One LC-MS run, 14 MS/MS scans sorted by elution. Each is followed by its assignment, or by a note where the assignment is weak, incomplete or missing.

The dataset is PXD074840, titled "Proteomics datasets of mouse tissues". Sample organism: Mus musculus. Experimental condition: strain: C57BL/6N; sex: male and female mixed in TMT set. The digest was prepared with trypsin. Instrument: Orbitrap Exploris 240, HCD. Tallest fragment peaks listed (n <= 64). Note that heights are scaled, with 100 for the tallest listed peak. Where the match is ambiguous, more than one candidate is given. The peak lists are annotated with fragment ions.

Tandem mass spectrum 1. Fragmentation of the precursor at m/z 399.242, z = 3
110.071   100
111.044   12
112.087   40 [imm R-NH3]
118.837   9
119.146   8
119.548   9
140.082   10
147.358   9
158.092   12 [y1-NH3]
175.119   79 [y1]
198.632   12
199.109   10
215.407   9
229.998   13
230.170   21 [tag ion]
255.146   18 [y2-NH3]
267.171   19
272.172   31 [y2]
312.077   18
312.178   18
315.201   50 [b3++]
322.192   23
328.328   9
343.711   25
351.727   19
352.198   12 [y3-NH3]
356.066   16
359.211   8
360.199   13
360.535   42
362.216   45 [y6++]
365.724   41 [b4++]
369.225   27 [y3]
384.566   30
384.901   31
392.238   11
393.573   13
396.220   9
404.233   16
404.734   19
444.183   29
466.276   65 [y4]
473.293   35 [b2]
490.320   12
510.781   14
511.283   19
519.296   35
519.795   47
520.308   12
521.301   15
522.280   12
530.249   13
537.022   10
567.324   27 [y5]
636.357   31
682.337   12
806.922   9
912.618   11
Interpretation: [TMT6plex]-KDRTPPPR, probability 0.90
Molecular formula: C49[13C]4H91N16[15N]O14
Matched intensity: 38%
Order not fixed by the main ion series: K1-D2

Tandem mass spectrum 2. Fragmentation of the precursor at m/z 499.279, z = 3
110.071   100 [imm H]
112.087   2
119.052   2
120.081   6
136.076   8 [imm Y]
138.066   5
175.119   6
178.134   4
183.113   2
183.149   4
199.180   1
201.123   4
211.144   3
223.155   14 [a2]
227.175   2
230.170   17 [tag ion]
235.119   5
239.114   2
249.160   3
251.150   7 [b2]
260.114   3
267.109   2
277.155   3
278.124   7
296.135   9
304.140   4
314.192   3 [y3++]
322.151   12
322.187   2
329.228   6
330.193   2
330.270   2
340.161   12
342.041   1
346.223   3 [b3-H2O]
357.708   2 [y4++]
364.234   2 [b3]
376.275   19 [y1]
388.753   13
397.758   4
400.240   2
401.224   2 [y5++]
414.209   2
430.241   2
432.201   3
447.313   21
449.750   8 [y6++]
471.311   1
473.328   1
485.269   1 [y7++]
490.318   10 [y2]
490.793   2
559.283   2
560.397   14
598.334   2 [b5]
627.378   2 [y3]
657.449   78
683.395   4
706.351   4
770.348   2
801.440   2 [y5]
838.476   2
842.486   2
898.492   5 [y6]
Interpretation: HIIYAPSSHNK[TMT6plex], probability 0.99
Molecular formula: C65[13C]4H107N18[15N]O18
Matched intensity: 43%
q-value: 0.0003
Order not fixed by the main ion series: H1-I2

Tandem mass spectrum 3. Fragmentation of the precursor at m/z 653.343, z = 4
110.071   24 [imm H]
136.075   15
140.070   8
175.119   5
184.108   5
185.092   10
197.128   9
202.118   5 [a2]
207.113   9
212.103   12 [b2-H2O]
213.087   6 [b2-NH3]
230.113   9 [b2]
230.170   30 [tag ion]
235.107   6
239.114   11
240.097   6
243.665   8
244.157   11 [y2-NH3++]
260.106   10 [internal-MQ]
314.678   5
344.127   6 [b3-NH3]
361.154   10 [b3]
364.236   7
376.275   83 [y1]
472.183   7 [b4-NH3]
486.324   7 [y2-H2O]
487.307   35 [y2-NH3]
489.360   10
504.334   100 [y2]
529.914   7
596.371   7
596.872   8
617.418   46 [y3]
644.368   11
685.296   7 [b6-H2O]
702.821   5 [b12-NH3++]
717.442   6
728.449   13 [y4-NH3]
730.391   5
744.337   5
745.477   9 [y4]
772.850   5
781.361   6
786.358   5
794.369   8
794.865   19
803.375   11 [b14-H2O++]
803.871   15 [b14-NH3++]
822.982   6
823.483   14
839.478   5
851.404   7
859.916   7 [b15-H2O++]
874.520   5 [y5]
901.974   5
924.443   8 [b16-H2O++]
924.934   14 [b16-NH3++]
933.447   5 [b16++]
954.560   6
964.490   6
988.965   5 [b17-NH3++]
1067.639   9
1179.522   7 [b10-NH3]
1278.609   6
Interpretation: QTMQVDEHARPQTTLEQLQK[TMT6plex], probability 0.90
Molecular formula: C107[13C]4H185N32[15N]O37S
Matched intensity: 66%
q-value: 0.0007
Order not fixed by the main ion series: Q1-T2, Q4-L15

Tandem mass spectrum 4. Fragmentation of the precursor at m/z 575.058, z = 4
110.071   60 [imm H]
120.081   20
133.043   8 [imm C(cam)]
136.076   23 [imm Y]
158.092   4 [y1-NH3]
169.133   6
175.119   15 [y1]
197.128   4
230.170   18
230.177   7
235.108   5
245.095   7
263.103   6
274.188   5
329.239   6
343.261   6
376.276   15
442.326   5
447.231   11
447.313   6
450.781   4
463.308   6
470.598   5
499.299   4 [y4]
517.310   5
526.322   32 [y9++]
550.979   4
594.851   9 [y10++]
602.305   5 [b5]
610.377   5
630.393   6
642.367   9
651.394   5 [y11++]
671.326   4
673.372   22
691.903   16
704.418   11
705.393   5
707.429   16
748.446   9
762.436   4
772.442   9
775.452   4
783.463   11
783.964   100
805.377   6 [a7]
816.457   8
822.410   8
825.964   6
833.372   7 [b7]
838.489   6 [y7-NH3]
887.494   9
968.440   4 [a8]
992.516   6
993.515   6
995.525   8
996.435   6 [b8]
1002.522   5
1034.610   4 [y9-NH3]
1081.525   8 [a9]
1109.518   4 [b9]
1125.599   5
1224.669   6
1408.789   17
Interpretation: RWSTAC[Carbamidomethyl]AYLHPVLSRPNLR, probability 0.90
Molecular formula: C102H161N33O26S
Matched intensity: 31%
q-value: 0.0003
Order not fixed by the main ion series: R1-A5, C6-A7, P11-R15, P16-L18

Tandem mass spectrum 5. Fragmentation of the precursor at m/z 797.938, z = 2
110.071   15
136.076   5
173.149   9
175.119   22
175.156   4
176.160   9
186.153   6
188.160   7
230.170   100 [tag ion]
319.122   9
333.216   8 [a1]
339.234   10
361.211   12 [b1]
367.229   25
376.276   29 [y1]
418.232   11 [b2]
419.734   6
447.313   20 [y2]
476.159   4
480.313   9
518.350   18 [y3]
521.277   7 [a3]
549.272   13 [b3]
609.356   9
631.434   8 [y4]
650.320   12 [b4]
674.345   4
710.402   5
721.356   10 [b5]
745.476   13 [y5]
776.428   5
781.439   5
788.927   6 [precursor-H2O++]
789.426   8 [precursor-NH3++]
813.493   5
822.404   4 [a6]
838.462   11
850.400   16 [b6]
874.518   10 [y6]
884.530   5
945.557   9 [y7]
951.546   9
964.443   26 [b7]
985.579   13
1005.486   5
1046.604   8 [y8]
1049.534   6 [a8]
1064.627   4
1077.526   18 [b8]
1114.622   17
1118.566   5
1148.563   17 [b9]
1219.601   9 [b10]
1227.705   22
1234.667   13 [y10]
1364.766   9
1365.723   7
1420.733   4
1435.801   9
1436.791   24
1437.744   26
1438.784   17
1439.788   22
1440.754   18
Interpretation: [TMT6plex]-MGMTAENLAAK[TMT6plex], probability 0.99
Molecular formula: C62[13C]8H121N15[15N]2O20S2
Matched intensity: 51%
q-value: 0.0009
Order not fixed by the main ion series: none

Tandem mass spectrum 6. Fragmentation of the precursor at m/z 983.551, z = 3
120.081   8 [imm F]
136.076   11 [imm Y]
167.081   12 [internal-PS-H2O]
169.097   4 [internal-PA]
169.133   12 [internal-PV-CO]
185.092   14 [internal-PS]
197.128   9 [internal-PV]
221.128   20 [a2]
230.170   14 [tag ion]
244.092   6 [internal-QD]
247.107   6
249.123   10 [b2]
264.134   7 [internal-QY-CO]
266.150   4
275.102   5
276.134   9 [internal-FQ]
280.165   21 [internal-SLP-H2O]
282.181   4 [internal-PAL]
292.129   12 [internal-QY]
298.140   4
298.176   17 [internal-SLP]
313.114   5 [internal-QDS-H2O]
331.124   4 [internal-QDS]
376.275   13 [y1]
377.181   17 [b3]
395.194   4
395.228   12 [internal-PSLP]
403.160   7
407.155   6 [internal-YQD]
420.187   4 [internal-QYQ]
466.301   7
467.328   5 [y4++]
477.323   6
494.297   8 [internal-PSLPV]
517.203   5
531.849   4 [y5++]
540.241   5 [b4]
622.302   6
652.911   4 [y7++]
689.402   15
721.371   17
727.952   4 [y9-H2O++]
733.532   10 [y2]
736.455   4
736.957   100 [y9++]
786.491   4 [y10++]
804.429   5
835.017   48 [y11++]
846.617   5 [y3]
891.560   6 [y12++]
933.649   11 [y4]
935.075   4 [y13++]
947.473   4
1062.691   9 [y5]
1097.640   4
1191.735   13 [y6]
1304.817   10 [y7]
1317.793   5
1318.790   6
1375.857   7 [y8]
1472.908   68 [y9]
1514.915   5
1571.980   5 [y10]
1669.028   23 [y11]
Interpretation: TFQYQDSLPSLPVPALEESLK[TMT6plex]K[TMT6plex], probability 0.99
Molecular formula: C130[13C]8H220N28[15N]2O40
Matched intensity: 84%
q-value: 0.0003
Order not fixed by the main ion series: T1-F2, Q5-P9

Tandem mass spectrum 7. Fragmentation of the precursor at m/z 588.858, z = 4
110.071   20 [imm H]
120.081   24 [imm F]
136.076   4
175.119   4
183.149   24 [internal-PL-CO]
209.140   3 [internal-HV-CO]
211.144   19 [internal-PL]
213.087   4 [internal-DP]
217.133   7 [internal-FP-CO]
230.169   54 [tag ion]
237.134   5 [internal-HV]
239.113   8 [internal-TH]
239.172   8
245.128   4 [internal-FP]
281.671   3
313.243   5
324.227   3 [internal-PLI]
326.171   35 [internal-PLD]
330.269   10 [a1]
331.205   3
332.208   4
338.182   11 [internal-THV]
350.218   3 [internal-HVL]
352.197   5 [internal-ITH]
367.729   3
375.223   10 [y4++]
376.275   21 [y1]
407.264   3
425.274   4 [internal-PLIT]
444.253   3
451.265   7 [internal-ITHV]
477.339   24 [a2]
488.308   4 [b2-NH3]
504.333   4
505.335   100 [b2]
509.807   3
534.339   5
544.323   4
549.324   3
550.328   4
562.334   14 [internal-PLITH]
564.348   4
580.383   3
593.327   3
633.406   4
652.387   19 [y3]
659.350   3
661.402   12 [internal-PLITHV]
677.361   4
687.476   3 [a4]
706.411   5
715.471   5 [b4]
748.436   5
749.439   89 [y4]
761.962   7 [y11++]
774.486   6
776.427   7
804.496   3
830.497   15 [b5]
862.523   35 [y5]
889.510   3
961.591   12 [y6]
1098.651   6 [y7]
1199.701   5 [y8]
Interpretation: K[TMT6plex]FPLDPLITHVLPFEK[TMT6plex], probability 0.95
Molecular formula: C109[13C]8H184N22[15N]2O26
Matched intensity: 85%
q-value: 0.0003
Order not fixed by the main ion series: K1-F2, P3-L4, P6-I8, F14-E15

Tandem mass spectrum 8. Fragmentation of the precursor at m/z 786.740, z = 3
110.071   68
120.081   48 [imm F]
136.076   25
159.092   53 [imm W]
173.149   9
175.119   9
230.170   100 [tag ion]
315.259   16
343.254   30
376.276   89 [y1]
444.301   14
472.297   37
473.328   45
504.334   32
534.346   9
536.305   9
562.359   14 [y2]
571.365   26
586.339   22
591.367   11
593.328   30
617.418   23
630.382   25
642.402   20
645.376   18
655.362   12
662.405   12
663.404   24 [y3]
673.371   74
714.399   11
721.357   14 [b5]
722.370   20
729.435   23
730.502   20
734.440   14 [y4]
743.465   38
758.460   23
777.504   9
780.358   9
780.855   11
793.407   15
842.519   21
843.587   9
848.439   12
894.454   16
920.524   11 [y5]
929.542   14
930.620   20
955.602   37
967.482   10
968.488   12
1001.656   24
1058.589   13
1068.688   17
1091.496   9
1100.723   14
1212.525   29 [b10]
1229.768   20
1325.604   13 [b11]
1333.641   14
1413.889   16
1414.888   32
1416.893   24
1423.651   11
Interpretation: [TMT6plex]-SSTTN[Deamidated]GFDDGIIWATWK[TMT6plex], probability 0.95
Molecular formula: C102[13C]8H162N22[15N]2O33
Matched intensity: 27%
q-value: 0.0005
Order not fixed by the main ion series: S1-N5, G6-G10

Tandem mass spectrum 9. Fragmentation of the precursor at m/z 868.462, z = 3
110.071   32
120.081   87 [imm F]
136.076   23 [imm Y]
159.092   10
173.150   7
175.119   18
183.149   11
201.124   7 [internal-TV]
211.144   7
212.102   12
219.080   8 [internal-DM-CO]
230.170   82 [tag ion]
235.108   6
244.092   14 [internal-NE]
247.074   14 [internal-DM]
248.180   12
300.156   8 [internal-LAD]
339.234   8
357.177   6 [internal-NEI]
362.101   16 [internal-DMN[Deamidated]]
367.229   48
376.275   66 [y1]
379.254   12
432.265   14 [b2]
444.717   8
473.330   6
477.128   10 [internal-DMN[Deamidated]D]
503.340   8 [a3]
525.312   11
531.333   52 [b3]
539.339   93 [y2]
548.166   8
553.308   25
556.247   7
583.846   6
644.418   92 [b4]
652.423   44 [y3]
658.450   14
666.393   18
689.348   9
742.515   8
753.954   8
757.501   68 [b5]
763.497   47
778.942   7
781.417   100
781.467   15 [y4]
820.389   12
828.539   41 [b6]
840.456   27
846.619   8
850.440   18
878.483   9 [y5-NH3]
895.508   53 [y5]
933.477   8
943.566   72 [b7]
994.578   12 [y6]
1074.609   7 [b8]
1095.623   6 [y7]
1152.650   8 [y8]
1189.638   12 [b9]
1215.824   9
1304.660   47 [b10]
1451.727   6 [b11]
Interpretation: [TMT6plex]-TTVLLADMN[Deamidated]DFGTVNEIYK[TMT6plex], probability 0.98
Molecular formula: C111[13C]8H189N23[15N]2O37S
Matched intensity: 65%
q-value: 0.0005
Order not fixed by the main ion series: T1-T2

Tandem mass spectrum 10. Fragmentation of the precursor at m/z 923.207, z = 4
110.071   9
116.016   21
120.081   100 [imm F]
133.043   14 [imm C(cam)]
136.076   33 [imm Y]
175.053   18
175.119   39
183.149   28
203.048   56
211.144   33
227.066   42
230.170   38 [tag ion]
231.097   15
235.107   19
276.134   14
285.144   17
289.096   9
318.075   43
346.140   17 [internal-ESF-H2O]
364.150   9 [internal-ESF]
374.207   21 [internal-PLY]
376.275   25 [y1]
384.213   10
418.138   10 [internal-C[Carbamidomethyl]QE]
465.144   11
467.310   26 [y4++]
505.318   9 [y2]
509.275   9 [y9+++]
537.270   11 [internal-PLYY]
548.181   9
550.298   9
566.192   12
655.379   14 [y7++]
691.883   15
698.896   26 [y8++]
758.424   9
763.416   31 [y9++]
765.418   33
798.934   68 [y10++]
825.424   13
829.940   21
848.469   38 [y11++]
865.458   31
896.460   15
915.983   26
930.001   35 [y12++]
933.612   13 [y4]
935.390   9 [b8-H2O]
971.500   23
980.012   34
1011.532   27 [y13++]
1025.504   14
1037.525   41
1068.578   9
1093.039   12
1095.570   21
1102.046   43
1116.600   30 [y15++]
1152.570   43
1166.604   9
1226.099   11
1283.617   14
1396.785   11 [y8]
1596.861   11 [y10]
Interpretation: TAC[Carbamidomethyl]QEYTVTEFQPLYYVAESFNDAK[TMT6plex]EK[TMT6plex], probability 0.90
Molecular formula: C161[13C]8H251N35[15N]2O53S
Matched intensity: 43%
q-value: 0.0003
Order not fixed by the main ion series: T1-Q12, P13-L14, F21-D23, A24-K25

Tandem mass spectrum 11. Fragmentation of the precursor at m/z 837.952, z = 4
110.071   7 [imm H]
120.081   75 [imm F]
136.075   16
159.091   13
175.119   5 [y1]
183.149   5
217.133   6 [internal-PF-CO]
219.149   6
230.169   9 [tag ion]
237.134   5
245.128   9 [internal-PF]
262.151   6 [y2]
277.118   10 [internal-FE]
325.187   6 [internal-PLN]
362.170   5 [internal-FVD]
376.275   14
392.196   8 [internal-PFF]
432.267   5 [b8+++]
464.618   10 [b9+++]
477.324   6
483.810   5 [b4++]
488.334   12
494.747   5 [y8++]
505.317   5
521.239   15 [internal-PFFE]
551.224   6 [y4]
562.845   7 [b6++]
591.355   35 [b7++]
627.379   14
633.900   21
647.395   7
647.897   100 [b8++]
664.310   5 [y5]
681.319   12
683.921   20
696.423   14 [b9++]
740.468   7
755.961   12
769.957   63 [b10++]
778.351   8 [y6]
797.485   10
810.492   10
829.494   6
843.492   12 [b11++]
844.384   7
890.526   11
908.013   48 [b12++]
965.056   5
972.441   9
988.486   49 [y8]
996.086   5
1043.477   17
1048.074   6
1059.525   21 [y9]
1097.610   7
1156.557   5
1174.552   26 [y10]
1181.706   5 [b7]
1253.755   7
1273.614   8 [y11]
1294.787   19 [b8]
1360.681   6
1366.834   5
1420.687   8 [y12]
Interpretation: [TMT6plex]-K[TMT6plex]IHESAGLPFFEIFVDAPLNIC[Carbamidomethyl]ESR as its M+1 isotope, probability 0.99
Molecular formula: C148[13C]8H241N35[15N]2O42S
Matched intensity: 68%
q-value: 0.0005
Order not fixed by the main ion series: K1-E4, S5-A6, P18-L19, C22-E23

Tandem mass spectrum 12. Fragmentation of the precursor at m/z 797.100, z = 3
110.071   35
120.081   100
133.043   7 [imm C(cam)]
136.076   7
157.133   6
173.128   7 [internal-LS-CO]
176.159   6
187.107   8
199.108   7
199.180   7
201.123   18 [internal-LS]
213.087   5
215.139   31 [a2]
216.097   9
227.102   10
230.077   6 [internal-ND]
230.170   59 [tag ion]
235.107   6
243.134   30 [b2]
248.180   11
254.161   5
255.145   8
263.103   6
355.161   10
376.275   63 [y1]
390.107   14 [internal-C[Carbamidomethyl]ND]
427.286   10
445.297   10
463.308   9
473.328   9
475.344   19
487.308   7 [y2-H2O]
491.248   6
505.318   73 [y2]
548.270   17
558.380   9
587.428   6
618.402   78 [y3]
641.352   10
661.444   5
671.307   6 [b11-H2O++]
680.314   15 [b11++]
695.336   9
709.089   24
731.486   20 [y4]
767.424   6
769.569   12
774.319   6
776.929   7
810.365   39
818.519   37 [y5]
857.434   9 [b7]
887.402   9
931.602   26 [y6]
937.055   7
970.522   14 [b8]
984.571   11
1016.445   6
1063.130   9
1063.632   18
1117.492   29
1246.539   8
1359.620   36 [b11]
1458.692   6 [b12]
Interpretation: IETELRDIC[Carbamidomethyl]NDVLSLLEK[TMT6plex], probability 0.99
Molecular formula: C100[13C]4H178N25[15N]O35S
Matched intensity: 50%
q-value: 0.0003
Order not fixed by the main ion series: I1-E2, T3-D7, C9-D11

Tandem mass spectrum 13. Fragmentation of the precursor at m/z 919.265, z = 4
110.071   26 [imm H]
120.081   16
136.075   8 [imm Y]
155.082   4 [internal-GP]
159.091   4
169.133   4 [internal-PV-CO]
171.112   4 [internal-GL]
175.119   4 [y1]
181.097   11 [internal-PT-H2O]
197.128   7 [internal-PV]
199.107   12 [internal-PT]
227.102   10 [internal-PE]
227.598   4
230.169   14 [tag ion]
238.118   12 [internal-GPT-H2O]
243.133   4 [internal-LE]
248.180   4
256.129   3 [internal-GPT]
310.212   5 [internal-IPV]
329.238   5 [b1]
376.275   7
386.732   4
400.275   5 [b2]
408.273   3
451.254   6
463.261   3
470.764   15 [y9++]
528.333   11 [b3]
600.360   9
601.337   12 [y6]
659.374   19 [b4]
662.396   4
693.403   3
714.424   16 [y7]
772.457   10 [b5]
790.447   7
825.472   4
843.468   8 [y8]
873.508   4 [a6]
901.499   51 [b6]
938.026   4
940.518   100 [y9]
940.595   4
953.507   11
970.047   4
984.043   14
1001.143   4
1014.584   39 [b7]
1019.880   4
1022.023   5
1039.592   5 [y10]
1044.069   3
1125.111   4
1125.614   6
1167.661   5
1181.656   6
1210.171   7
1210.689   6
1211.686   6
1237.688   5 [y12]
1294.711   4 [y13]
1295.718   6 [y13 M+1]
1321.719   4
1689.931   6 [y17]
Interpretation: [TMT6plex]-VAQMLEIPVLLTEH[Oxidation]YPQGLGPTVPELGAQGLR as its M+2 isotope, probability 0.65; [TMT6plex]-VAQMLEIPVLLTEHYP[Oxidation]QGLGPTVPELGAQGLR as its M+2 isotope, probability 0.15
The site of the modification is ambiguous.

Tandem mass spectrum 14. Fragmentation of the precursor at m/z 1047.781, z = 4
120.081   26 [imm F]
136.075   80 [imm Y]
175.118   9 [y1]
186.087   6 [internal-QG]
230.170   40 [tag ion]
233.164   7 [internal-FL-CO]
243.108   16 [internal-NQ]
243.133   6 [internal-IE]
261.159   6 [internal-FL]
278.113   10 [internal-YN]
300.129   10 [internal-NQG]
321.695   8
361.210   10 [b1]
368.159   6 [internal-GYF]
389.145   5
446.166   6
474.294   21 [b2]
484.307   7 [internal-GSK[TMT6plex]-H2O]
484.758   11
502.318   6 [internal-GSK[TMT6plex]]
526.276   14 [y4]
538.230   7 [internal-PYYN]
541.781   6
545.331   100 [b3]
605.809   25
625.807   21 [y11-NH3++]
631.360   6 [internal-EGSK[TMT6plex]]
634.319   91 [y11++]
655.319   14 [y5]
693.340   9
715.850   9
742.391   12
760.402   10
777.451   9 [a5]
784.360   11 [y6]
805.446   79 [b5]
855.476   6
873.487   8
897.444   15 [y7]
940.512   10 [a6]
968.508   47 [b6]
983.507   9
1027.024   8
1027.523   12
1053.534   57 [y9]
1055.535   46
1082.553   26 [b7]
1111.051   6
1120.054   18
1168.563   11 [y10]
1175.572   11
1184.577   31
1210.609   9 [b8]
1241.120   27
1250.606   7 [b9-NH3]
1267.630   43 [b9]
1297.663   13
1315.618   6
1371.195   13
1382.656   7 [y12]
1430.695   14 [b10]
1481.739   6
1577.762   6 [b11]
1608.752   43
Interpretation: [TMT6plex]-MLAPYYNQGYFLIEEGSK[TMT6plex]P[Oxidation]EDVDGVLEEFGFR as its M+1 isotope, probability 0.90
Molecular formula: C187[13C]8H286N40[15N]2O58S
Matched intensity: 70%
Order not fixed by the main ion series: P4-Y5, L12-E20, G24-V25, F29-F31